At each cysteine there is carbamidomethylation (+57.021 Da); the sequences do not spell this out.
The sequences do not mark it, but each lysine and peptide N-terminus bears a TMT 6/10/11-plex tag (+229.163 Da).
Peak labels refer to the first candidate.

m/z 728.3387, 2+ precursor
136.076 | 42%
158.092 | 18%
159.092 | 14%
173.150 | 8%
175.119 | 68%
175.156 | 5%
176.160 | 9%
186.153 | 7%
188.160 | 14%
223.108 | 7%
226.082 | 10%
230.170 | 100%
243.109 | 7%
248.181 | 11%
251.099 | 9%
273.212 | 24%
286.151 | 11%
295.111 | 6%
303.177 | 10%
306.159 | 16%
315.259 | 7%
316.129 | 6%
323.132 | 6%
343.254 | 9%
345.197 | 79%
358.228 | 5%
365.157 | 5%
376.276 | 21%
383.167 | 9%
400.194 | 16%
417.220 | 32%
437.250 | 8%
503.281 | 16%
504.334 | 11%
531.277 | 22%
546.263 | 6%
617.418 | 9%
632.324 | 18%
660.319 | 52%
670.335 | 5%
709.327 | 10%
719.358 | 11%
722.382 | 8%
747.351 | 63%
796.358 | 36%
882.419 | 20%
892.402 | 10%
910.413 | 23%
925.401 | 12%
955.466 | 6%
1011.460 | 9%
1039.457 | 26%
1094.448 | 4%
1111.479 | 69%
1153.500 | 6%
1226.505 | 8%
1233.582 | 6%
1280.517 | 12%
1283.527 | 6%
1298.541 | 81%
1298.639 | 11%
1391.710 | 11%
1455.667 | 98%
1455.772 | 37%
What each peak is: 136.076 = imm. Y | 158.092 = y1-NH3 | 159.092 = imm. W | 175.119 = y1 | 230.170 = cleaved tag | 243.109 = int(NQ) | 286.151 = y2-NH3 | 303.177 = y2 | 345.197 = b1 | 400.194 = y3-NH3 | 417.220 = y3 | 503.281 = a2 | 531.277 = b2 | 546.263 = y4 | 709.327 = y5 | 719.358 = a4 | 747.351 = b4 | 882.419 = a5 | 892.402 = b5-H2O | 910.413 = b5 | 925.401 = y7 | 1011.460 = a6 | 1039.457 = b6 | 1094.448 = y8-NH3 | 1111.479 = y8 | 1153.500 = b7 | 1455.667 = precursor
Best match: DWDTYENQR
Confidence: probable
Modifications: only the fixed ones
Error: -0.0 ppm
Share of listed intensity explained: 61%

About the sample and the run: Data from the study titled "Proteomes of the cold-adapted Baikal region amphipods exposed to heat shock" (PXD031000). The sample: organism: Eulimnogammarus cyaneus; material: whole body; mixed conditions: heat shock (24.6 °C, 24 h), control 6 °C before and after exposition, pooled reference. Digestion of the proteins employed trypsin. Recorded on Q Exactive. Processing: isotope clusters collapsed and converted to charge 1; other peaks left as measured.